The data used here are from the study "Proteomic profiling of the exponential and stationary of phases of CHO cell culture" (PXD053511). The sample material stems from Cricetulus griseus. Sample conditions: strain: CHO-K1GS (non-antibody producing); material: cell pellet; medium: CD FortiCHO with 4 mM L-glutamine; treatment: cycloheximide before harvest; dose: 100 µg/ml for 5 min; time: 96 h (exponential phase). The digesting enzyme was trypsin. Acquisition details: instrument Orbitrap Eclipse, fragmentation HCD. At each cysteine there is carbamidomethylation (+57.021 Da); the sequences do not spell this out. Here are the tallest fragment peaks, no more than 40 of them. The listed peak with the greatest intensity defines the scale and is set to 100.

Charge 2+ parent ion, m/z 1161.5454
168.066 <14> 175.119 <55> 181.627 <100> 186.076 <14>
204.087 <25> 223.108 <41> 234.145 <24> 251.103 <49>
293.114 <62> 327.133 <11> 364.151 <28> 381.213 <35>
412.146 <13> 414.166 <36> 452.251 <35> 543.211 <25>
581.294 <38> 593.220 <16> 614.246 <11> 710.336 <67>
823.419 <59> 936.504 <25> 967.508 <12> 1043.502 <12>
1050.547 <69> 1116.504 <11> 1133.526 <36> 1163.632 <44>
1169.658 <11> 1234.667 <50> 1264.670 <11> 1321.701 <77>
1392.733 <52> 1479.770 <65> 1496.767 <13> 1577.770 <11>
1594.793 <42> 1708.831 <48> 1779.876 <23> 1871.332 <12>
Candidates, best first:
1. SYYEANDSASAINIIEEAFSK (0.99)
Error: +2.7 ppm | Explained intensity: 74% | Bonds covered: 18 of 20 | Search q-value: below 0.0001 | Protein match: General transcription factor 3C polypeptide 3 (Gtf3c3, G3IKV5) | Location: 296-316 | Protein's organism: Cricetulus griseus | Order taken from the database: S1-Y2, S20-K21
Explained peaks: y12 1321.70, y9 1050.55, y6 710.34, y14 1479.77, int. YE 293.11, y7 823.42, y13 1392.73, y11 1234.67, b2 251.10, y16 1708.83, y10 1163.63, y15 1594.79, a2 223.11, y5 581.29, b3 414.17, y3 381.21, y4 452.25, int. YEA 364.15, b4 543.21, y8 936.50, y2 234.15, y17 1779.88, int. YY 327.13, b5 614.25, y15-NH3 1577.77